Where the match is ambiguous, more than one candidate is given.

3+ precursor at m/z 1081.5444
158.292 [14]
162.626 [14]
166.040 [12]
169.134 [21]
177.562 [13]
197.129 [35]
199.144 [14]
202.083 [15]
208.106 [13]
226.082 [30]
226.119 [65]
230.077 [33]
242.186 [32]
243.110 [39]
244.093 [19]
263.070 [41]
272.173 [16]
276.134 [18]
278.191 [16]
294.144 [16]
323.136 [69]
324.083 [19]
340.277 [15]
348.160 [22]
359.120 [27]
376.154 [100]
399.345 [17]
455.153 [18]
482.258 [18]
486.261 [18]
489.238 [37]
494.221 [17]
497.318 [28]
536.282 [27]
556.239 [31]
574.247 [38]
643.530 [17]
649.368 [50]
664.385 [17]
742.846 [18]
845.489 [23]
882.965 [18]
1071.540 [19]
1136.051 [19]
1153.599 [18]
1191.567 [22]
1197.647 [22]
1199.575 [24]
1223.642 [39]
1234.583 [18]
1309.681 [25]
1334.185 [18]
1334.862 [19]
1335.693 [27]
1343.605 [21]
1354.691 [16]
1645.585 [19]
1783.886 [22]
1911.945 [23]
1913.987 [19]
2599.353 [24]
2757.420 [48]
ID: [Acetyl]-SNDKSAEVVVLPRENDEESKEPVLKNQF
Probability: 90%
Other possibilities: none
PTMs: acetylation on the N-terminus | Calculated monoisotopic mass: 3241.6103 Da | Backbone bonds with an ion: 8 of 27 | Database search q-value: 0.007 | From protein: Protein phosphatase 1 regulatory subunit SDS22 homolog (sds-22, P45969) | Residues the ladder does not order: S1-N2, K4-S5, A6-V10, L11-E21, P22-V23, K25-N26, Q27-F28
Labelled peaks: 226.082: b2-H2O; 244.093: b2; 276.134: y2-H2O; 294.144: y2; 359.120: b3; 536.282: y4; 556.239: b5-H2O; 574.247: b5; 649.368: y5; 845.489: y7; 1071.540: b10; 1199.575: b21^2

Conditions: Species: Caenorhabditis elegans. Sample conditions: strain: syp-4::ha(ie29); gfp::cosa-1(meIs8); genotype: HA-tagged SYP-4, GFP-tagged COSA-1; material: meiotic nuclei from germline; time: young adult (48 hours after L1); medium: peptone-enriched nematode growth medium with E. coli OP50; treatment: bait: anti-HA antibody (SYP-4::HA); extract: anti-HA immunoprecipitation, in-gel digestion. Proteins were digested with chymotrypsin.